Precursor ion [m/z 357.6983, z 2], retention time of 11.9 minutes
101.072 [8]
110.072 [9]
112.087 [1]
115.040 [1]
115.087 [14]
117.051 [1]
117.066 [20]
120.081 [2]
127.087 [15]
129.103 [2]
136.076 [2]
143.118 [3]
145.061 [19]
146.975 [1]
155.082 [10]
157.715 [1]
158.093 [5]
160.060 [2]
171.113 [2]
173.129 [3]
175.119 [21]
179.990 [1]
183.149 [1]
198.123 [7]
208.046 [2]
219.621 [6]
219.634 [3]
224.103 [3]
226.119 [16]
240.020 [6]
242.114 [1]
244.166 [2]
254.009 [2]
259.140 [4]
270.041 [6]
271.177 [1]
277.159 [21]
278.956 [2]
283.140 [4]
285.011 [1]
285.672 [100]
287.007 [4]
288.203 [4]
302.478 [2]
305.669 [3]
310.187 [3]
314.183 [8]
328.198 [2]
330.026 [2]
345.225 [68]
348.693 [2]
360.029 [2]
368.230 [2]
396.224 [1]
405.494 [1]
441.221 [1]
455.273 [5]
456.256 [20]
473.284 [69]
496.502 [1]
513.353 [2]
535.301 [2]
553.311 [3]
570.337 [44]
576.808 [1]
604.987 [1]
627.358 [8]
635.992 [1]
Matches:
* GAPGSAVR (80%)
Fragment assignments: y3 at 345.225, y1 at 175.119, b3 at 226.119, a2 at 101.072, a3 at 198.123, y1-NH3 at 158.093, b4 at 283.140, internal PGS-H2O at 224.103, parent-H2O++ at 348.693, y3-NH3 at 328.198, internal PGS at 242.114, R-NH3 immonium at 112.087

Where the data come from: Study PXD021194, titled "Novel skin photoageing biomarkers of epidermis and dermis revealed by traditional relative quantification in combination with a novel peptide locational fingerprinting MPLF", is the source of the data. The sample originates from Homo sapiens. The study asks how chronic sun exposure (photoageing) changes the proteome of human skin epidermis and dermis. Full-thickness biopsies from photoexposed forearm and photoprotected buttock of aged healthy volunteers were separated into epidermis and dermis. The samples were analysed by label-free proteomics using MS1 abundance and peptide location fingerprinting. Proteolysis: trypsin. The mass spectrometer used for acquisition was Q Exactive.